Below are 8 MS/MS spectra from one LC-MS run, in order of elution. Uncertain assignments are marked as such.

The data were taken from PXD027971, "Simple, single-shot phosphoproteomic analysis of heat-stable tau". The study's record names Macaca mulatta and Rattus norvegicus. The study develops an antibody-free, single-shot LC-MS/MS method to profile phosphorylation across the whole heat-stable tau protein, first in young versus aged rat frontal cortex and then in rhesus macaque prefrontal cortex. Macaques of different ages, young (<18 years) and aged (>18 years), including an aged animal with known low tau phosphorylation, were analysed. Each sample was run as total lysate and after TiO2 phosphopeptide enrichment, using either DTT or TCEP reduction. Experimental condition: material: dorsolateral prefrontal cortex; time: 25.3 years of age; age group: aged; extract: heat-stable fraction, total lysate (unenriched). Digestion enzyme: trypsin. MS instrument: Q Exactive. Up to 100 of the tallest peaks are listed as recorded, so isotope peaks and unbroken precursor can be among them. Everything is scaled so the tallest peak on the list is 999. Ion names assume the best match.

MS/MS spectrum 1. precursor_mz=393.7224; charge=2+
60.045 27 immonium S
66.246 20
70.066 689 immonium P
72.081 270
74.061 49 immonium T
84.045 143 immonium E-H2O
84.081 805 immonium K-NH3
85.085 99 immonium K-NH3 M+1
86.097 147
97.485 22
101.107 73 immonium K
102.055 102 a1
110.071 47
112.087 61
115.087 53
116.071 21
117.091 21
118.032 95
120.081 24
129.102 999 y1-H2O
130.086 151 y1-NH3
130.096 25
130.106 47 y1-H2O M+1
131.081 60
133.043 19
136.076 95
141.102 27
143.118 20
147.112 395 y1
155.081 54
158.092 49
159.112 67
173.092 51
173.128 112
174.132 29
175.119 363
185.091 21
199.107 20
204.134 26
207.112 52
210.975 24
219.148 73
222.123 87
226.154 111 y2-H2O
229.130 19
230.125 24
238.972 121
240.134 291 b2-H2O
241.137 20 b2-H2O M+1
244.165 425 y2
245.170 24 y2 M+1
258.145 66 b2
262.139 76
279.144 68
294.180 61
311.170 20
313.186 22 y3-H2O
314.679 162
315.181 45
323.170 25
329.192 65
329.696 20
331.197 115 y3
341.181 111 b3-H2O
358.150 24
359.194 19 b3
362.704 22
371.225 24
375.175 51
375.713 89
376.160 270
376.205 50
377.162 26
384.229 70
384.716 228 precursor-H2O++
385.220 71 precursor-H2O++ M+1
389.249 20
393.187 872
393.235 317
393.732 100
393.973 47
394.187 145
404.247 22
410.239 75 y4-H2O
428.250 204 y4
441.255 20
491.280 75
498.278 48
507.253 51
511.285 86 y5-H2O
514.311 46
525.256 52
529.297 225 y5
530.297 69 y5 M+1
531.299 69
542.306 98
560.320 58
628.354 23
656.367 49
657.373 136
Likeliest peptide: EKTPSPK - 0.95

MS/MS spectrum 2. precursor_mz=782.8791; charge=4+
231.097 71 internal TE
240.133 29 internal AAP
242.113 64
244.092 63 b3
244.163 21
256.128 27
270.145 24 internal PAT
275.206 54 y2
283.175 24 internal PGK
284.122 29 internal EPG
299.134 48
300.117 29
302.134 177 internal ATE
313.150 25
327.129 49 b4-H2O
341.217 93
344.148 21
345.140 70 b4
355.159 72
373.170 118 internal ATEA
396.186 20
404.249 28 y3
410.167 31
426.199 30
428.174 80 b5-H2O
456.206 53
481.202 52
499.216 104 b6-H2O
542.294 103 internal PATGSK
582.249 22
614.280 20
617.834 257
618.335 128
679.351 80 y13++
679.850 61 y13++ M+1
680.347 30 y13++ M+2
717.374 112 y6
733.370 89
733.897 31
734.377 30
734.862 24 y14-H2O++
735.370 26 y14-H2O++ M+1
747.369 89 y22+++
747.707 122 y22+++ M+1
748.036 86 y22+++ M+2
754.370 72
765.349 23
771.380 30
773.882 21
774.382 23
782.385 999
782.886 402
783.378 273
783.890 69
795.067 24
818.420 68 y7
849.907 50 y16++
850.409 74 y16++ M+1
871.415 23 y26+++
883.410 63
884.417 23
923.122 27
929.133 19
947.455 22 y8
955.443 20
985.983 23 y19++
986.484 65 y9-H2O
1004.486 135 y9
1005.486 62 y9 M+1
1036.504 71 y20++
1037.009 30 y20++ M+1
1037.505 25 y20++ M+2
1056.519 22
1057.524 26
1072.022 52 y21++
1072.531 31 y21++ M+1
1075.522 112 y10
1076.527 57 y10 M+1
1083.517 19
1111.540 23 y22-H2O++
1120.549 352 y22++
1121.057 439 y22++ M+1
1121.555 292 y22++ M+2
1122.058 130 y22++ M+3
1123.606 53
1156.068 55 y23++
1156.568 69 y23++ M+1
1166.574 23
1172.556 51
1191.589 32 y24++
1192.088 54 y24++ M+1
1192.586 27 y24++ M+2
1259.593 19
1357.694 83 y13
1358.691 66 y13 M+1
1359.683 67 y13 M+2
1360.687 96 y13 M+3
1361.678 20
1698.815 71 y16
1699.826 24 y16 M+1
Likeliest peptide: GEGTTATEAAPATGSKPDEPGKAGETPSEEKK - 0.99

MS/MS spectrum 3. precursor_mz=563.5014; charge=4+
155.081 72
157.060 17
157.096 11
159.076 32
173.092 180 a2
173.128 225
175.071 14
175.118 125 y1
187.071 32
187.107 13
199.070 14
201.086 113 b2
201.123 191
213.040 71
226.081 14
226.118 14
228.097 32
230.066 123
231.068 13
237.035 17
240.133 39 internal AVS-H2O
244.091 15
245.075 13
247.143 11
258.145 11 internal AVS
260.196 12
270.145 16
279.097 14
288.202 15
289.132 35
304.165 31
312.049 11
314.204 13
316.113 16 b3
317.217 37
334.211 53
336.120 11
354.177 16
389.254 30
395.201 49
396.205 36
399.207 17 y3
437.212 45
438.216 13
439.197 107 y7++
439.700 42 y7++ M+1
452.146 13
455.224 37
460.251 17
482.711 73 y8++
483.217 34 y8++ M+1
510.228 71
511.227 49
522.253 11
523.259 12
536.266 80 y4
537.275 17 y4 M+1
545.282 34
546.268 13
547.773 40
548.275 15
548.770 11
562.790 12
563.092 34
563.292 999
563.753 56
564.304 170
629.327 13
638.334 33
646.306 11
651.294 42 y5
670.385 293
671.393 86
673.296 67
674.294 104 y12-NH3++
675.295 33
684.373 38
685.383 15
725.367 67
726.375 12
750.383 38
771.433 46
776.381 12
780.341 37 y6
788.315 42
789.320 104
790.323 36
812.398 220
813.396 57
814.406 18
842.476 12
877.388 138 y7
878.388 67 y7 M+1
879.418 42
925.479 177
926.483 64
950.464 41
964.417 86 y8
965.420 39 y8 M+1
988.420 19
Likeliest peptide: AEDAENEKETAVSPEDHSHR - 0.90

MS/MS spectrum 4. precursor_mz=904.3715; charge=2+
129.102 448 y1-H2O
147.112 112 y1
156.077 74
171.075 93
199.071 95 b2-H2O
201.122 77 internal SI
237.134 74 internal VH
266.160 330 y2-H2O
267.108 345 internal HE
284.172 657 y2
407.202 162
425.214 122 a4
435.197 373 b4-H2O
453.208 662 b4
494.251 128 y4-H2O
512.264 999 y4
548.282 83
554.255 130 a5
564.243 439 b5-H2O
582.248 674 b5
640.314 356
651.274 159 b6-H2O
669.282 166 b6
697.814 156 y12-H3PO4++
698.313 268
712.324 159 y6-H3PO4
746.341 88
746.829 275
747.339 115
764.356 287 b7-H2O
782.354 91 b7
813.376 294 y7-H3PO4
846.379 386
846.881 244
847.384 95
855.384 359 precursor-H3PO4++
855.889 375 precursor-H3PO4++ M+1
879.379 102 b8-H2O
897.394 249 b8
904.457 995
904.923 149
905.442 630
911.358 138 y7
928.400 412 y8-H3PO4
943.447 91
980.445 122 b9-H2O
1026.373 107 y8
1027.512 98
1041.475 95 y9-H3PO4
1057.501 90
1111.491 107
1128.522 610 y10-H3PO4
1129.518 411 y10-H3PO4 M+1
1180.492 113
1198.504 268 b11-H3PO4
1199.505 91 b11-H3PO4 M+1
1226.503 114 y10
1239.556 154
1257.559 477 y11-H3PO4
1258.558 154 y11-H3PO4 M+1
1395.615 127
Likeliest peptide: ESVHESIDTMS(+79.97)PMHK - 0.99

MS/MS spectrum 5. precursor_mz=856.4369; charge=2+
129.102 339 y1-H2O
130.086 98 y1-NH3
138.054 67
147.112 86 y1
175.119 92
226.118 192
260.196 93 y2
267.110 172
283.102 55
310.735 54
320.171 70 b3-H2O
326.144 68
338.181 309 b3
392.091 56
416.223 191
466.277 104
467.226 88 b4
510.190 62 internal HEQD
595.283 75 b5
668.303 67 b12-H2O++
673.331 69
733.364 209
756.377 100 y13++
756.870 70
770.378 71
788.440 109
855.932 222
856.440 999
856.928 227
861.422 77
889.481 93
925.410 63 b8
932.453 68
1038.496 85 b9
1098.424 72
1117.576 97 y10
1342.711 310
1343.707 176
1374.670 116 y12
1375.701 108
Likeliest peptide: SIHEQDTNINNSVLK - 0.99

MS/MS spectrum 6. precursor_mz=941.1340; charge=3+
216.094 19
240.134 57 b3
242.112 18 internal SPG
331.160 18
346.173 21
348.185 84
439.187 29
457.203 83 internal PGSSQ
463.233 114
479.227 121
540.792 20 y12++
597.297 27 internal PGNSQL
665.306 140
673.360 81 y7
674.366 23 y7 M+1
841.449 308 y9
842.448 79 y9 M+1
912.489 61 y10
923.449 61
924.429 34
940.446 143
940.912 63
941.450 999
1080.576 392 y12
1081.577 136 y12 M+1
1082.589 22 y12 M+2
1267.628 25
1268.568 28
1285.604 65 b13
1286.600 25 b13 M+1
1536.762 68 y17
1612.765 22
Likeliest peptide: APATFNSPGNSQLPGSSQPAAPAPSSVAGR - 0.60; other - 0.40

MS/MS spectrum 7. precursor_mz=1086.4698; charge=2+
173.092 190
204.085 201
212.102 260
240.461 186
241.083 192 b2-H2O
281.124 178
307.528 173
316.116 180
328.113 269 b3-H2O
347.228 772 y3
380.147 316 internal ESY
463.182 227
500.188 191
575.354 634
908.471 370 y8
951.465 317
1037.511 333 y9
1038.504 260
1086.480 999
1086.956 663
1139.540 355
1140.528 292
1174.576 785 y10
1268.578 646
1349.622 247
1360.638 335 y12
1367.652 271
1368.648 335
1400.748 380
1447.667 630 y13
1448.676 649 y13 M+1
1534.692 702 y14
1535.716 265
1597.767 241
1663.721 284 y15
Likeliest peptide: EESYESSGEHESLTMESLK - 0.90

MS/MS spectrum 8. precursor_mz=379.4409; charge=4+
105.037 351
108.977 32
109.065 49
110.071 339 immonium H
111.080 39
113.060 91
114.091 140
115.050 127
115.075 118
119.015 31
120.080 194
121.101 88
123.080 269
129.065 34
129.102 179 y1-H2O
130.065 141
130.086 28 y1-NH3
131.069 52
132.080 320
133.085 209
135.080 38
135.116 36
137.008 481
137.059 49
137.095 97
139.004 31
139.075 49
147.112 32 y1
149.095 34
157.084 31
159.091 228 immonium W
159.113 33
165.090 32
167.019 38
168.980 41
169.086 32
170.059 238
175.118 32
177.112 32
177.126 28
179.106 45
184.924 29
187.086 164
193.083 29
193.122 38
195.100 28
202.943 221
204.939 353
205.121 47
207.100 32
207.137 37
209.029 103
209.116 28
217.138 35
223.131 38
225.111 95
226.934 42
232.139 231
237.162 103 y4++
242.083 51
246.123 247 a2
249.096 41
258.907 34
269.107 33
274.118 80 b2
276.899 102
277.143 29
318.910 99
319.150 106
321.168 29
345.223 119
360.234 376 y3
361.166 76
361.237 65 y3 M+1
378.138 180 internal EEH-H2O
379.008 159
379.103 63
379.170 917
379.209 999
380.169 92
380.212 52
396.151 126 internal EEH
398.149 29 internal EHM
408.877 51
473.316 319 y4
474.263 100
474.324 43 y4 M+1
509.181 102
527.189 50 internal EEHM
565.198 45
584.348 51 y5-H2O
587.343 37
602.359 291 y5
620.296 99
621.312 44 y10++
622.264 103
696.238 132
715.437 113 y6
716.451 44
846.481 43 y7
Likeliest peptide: SWEEHMIEIGRK - 0.99